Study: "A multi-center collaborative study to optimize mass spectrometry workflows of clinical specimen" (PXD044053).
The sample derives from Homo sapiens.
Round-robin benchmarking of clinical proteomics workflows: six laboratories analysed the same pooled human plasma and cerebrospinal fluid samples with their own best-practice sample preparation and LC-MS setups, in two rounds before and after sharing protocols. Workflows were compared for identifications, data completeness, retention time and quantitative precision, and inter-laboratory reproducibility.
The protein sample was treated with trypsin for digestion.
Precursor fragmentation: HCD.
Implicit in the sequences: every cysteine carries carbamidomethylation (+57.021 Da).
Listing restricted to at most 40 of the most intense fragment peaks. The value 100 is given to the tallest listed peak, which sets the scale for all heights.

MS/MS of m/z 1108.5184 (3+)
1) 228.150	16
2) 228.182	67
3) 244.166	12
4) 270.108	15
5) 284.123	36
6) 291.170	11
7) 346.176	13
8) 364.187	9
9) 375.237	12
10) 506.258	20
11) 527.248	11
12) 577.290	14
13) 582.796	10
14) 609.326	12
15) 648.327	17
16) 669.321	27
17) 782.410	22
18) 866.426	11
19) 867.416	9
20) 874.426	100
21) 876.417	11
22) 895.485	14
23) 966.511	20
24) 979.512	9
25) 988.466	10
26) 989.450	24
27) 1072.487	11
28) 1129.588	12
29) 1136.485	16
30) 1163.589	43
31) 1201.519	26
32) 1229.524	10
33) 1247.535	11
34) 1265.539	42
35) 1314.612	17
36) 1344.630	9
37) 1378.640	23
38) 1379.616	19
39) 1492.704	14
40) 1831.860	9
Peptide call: YSIYIANYAYGNVGPDALIEM[+15.9949]DPEASDLSR (confidence 90%)
Modified residues: oxidation on M21
Formula: C147H219N35O51S
Bond coverage: 12 of 29
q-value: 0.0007
From protein: Cartilage acidic protein 1 (CRTAC1, Q9NQ79)
Position in protein: 191-220
Taxon: Homo sapiens
Neutral mass: 3322.533 Da
Order not shown by the fragments: Y1-I3, I5-Y8, A9-V13, G14-L18, P23-E24, S26-D27, L28-R30
Fragment annotation:
| m/z | ion |
|---|---|
| 874.426 | y8 |
| 1265.539 | y11 |
| 284.123 | internal PDA |
| 989.450 | y9 |
| 1378.640 | y12 |
| 648.327 | y6 |
| 1314.612 | y12-64 |
| 1136.485 | y10 |
| 270.108 | internal GPD |
| 1492.704 | b13 |
| 577.290 | y5 |
| 346.176 | b3-18 |
| 375.237 | y3 |
| 1072.487 | y10-64 |
| 1247.535 | y11-18 |
| 527.248 | b4 |
| 988.466 | b8 |
| 364.187 | b3 |
| 1831.860 | y17 |